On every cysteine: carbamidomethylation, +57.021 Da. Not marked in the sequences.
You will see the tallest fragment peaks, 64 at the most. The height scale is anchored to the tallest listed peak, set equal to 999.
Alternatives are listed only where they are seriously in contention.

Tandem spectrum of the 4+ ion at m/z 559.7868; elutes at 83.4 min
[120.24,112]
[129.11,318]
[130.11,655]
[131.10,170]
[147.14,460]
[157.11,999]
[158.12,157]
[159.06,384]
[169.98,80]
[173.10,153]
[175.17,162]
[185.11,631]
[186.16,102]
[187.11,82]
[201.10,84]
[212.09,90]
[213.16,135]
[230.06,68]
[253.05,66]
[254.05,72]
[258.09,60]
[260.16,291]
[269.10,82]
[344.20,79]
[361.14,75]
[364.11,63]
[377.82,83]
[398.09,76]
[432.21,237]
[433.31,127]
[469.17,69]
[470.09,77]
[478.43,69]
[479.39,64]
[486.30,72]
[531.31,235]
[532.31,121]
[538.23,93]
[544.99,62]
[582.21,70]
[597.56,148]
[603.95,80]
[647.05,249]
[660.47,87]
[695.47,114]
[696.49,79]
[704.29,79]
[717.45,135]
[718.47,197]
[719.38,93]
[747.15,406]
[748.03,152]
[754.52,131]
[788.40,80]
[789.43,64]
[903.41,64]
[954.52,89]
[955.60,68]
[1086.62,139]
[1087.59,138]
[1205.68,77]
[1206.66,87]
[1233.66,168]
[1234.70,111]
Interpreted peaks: 129.11: y1-H2O | 130.11: y1-NH3 | 147.14: y1 | 157.11: a2 | 159.06: Imm-W | 185.11: b2 | 254.05: b3-H2O | 260.16: y2 | 377.82: y6++ | 486.30: y4 | 647.05: y11-H2O++ | 754.52: y6 | 954.52: y8 | 955.60: y8 isotope
Plausible peptides:
* IASAMAHDEGWLAEHMLILK (strong, 90%)
PTMs: none
Calculated monoisotopic mass: 2235.1180 Da
Precursor mass error: +0.0 ppm
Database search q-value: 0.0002
Source protein: Phosphoenolpyruvate carboxykinase [GTP] (pckG, A0QP32)
Protein positions: 235-254
Species: Mycolicibacterium smegmatis
Precursor neutral mass: 2235.118 Da

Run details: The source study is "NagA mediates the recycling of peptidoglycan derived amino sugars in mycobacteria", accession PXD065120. Sample source (organism): Mycolicibacterium smegmatis. The sample: material: whole cells; medium: Middlebrook 7H9; time: mid-exponential phase (OD600 0.8); genotype: nagA deletion mutant. Cleavage enzyme: trypsin. The instrument was Orbitrap Fusion. The fragment scans are low resolution (about ±0.5 m/z).